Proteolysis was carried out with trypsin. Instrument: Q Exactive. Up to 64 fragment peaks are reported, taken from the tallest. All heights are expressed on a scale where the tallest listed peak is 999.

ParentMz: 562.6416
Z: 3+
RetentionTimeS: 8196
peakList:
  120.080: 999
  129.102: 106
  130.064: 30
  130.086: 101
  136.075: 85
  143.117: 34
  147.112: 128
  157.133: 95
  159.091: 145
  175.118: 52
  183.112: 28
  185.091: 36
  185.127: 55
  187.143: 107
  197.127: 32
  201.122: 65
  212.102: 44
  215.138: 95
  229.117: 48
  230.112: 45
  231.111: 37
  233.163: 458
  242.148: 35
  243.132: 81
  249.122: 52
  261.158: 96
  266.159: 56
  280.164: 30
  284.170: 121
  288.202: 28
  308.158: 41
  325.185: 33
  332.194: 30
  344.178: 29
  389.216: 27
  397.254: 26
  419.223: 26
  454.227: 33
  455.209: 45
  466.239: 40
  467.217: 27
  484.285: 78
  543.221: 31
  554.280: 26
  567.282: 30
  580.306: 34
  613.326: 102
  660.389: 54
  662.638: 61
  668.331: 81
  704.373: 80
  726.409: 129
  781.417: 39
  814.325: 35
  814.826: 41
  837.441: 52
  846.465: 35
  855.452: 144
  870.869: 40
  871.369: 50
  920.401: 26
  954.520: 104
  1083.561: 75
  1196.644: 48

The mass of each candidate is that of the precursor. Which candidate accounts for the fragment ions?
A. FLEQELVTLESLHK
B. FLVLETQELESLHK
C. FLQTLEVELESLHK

Which one? C, FLQTLEVELESLHK. How many b and y ions match? 7 for A, 8 for B and 12 for C.

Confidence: very strong, 99%
Ions assigned:
120.080: F immonium
233.163: a2
855.452: y7
726.409: y6
147.112: y1
284.170: y2
187.143: TL-CO internal
129.102: y1-H2O
954.520: y8
613.326: y5
130.086: y1-NH3
261.158: b2
215.138: TL internal
243.132: LE internal
704.373: y12-H2O^2
484.285: y4
1083.561: y9
201.122: SL internal
266.159: y2-H2O
837.441: y7-H2O
229.117: EV internal
1196.644: y10
230.112: QT internal
212.102: QT-H2O internal
242.148: LQ internal
197.127: TL-H2O internal
344.178: TLE internal
183.112: SL-H2O internal
389.216: b3
397.254: y3
419.223: y7-H2O^2